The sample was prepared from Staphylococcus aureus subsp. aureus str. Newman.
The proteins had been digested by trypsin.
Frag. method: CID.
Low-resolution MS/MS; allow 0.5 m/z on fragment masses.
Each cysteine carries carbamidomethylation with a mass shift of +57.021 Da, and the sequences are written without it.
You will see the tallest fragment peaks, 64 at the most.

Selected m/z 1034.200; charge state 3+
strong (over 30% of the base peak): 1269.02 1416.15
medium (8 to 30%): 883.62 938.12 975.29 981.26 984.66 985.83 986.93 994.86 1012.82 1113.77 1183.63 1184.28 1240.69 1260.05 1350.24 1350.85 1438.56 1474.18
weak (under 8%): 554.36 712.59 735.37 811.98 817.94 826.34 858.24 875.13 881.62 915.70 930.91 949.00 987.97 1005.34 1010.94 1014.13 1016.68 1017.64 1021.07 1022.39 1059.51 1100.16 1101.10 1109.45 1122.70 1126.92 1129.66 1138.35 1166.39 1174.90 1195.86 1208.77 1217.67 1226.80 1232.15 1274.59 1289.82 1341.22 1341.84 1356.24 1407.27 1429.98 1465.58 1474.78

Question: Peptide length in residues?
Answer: 29 residues in total.

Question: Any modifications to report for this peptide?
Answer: Yes, the peptide carries a heavy SILAC label on K29.

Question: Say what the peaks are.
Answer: 554.36 -> y5, 712.59 -> y7 +GT, 883.62 -> y9 +GN, 984.66 -> y10 +T, 1113.77 -> y11 +E, 1226.80 -> y12 +L, 817.94 -> y16++, 1012.82 -> y19++ +YLI, 1126.92 -> y21++ +EV, 1183.63 -> y22++ +N, 1269.02 -> y24++ +GI, 1350.24 -> y25++ +Y, 1416.15 -> y26++ +M, 986.93 -> y27+++ +Q, 735.37 -> b7, 1240.69 -> b11, 881.62 -> b16++, 938.12 -> b17++ +L, 994.86 -> b18++ +L, 1138.35 -> b21++ +ETG, 1438.56 -> b27++, 1474.18 -> b28++ +A, 1208.77 -> y12-H2O, 1260.05 -> y24-H2O++

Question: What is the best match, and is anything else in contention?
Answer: AAQMYGINEVYLISHALLETGNGTSQLAK[+8.0142] [99%]

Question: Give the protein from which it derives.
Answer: Bifunctional autolysin (atl, P0C5Z8), residues 1109 to 1137 (shared; other genes: 15).